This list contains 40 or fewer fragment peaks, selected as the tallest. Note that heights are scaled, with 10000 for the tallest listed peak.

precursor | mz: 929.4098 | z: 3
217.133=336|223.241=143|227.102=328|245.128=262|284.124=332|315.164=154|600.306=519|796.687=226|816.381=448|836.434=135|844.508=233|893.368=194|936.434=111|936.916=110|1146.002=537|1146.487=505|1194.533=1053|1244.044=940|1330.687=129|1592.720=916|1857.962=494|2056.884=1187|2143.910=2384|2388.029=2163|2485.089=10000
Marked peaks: PF-CO internal 217.13, EP internal 227.10, PF internal 245.13, b3-H2O 284.12, y6-H2O 836.43, y18++ 1146.00, y19++ 1194.53, y12 1592.72, y16 2056.88, y17 2143.91, y19 2388.03, y20 2485.09
ID: ATEPPFSGEYDNFYEQGTYVC(+57.02)RR (0.90)
Calculated monoisotopic mass: 2785.2078 Da; Backbone bonds with an ion: 6 of 22; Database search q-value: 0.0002; Protein match: Methionine sulfoxide reductase B (msrB2, A0A060HHJ0); Protein's organism: Nitrososphaera viennensis; Precursor neutral mass: 2785.208 Da

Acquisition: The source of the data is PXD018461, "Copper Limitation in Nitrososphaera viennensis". Sample origin: Nitrososphaera viennensis EN76. Sample details: strain: EN76; material: cells; treatment: copper limitation (TETA chelator); time: 13 days; extract: TRIzol protein extract. The protease here was trypsin. Acquisition instrument: Q Exactive Plus. Where isotope peaks gave a fragment's charge, it was converted to its singly charged m/z.